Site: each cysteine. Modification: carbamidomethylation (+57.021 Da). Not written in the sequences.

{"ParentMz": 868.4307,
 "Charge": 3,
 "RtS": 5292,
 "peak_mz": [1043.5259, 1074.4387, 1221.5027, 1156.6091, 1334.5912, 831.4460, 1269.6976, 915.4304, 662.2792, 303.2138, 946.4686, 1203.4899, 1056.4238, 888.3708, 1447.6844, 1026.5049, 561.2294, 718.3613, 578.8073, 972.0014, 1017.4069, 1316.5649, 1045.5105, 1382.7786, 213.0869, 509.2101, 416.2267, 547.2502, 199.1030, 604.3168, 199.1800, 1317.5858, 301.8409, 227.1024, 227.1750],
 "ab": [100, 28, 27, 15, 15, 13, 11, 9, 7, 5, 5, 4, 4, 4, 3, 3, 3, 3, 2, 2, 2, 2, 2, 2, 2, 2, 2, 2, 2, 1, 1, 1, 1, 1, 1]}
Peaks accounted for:
303.2138  y2
604.3168  y4
718.3613  y5
831.4460  y6
416.2267  y6++
946.4686  y7
1043.5259  y8
1156.6091  y9
578.8073  y9++
1269.6976  y10
1382.7786  y11
547.2502  b5
662.2792  b6
888.3708  b8
1017.4069  b9
1074.4387  b10
1221.5027  b11
1334.5912  b12
1447.6844  b13
1026.5049  y8-NH3
1056.4238  b10-H2O
1203.4899  b11-H2O
1316.5649  b12-H2O
199.1800  internal LL-CO
213.0869  internal DP
227.1024  internal PE
227.1750  internal LL
561.2294  internal PYGQD
Match: TPYGQDPEEGFLLLPDLNWDRK
ID confidence: 0.98
Chemical formula: C119H175N29O37 | Monoisotopic mass: 2602.2704 Da | Precursor error: -0.0 ppm | Share of listed intensity explained: 93% | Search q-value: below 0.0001 | From protein: Scavenger mRNA decapping enzyme (SMACR_07057, A0A8S8ZF18) | Protein's organism: Sordaria macrospora | Neutral mass: 2602.270 Da | Residues whose order the peaks leave open: T1-Q5, P7-E8, W19-D20, R21-K22

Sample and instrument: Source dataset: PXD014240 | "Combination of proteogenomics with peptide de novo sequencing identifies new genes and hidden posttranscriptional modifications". The specimen is from Sordaria macrospora. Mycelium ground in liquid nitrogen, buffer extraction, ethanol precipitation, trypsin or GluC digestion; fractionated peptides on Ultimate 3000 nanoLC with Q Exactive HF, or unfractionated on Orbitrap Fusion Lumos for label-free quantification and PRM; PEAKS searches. The sample: strain: R19027 (wild type); genotype: wild type; genome: PRJNA391581; material: mycelium; time: 7 days; medium: BMM liquid medium; method: trypsin digestion, pH 8. The protein sample was treated with trypsin for digestion.